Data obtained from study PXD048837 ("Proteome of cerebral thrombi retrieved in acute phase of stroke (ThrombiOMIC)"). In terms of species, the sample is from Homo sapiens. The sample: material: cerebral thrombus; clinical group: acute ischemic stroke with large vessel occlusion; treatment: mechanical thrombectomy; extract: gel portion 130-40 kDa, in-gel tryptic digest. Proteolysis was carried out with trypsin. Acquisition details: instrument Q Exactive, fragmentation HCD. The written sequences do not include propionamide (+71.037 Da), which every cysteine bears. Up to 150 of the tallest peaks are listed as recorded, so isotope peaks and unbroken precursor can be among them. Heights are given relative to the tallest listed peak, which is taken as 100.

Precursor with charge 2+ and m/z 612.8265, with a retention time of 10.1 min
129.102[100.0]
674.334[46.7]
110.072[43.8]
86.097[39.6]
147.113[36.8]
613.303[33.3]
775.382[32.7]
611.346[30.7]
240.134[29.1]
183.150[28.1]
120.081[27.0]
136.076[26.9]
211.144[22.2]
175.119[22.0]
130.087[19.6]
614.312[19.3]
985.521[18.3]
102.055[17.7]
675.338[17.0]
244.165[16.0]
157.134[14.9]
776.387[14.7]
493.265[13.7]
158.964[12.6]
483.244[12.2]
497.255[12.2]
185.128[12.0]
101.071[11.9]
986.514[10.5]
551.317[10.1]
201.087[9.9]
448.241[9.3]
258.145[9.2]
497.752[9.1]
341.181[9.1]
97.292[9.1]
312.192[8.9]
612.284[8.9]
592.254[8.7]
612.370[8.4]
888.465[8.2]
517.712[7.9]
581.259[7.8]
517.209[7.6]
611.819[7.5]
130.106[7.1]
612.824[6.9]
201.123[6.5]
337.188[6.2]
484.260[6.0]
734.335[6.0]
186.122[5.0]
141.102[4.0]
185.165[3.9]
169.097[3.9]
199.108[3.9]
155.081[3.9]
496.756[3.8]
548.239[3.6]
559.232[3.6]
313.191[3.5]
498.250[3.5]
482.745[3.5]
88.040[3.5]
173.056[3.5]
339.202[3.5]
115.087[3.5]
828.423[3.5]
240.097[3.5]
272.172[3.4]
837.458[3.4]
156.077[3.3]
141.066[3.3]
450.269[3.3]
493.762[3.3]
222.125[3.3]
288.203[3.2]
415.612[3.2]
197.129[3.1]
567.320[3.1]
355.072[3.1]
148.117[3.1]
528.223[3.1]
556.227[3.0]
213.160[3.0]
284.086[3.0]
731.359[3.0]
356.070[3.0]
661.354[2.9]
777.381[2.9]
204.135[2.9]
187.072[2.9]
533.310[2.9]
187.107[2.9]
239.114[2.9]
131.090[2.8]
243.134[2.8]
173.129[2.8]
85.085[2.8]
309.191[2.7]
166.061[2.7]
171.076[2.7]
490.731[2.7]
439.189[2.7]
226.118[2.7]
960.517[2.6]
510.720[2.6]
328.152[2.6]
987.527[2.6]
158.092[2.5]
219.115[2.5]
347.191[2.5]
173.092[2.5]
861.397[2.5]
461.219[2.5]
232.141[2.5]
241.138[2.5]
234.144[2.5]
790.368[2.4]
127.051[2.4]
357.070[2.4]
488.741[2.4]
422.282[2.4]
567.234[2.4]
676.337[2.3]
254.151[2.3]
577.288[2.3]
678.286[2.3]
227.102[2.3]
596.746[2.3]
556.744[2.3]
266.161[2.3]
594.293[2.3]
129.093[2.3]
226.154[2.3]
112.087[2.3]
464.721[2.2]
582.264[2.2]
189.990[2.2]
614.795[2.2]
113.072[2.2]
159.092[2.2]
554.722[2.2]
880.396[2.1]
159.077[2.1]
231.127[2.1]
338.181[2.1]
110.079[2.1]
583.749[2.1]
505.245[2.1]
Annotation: 147.113 y1; 347.191 y3; 448.241 y4; 577.288 y5; 674.334 y6; 775.382 y7; 888.465 y8; 985.521 y9; 493.265 y9++; 240.134 b2; 337.188 b3; 450.269 b4; 551.317 b5; 129.102 y1-H2O; 130.087 y1-NH3; 258.145 y2-H2O; 484.260 y9-H2O++; 222.125 b2-H2O; 533.310 b5-H2O; 309.191 a3; 612.824 precursor++; 312.192 PIT internal; 328.152 TPE internal; 86.097 immonium L/I; 101.071 immonium Q; 102.055 immonium E; 130.106 y1-H2O isotope; 131.090 y1-NH3 isotope; 148.117 y1 isotope; 241.138 b2 isotope; 493.762 y9++ isotope; 675.338 y6 isotope; 676.337 y6 2nd isotope; 776.387 y7 isotope
Rank 1: (-17.03)-QKPITPETAEK
Match probability: 99%
Modifications: cyclisation to pyroglutamate on the N-terminus; Elemental formula: C54H89N13O19; Calculated mass: 1223.6398 Da; Mass error: -1.1 ppm; Bond coverage: 8 of 10; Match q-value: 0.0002; Protein match: Cell division control protein 42 homolog (CDC42, P60953); Organism: Homo sapiens; Observed mass: 1223.638 Da